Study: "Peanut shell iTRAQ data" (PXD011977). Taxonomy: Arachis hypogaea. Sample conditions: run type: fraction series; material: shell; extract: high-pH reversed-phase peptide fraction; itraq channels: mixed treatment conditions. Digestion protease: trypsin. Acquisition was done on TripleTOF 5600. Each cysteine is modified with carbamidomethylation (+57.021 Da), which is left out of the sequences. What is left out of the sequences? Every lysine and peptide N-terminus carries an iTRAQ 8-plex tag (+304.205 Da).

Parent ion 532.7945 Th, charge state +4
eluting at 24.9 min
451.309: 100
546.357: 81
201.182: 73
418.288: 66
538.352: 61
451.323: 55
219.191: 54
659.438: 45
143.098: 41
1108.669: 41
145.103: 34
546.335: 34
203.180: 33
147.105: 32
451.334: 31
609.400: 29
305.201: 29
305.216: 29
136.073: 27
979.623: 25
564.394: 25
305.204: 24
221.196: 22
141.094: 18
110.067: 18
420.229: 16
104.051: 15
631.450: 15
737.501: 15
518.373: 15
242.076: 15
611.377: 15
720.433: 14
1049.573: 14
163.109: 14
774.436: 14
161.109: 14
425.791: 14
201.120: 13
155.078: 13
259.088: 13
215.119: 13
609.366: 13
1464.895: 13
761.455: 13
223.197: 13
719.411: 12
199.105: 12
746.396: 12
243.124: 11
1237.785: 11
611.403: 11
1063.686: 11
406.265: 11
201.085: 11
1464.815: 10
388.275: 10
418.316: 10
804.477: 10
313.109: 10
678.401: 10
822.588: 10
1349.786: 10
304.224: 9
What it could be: {"LQLMGSDAAEAQASK": "high, 90%"}
Mods: only the fixed ones
Molecular formula: C76[13C]14H154N24[15N]2O30S
Observed mass: 2127.149 Da
Stretches of unproven order: L1-Q2, M4-D7, A8-Q12
Ion assignments:
imm(M)	104.051
y3++	305.201
whole tag	305.216
y1	451.323
a2	518.373
y2	538.352
b2	546.357
y3	609.400
a3	631.450
b3	659.438
y4-NH3	720.433
b7	1049.573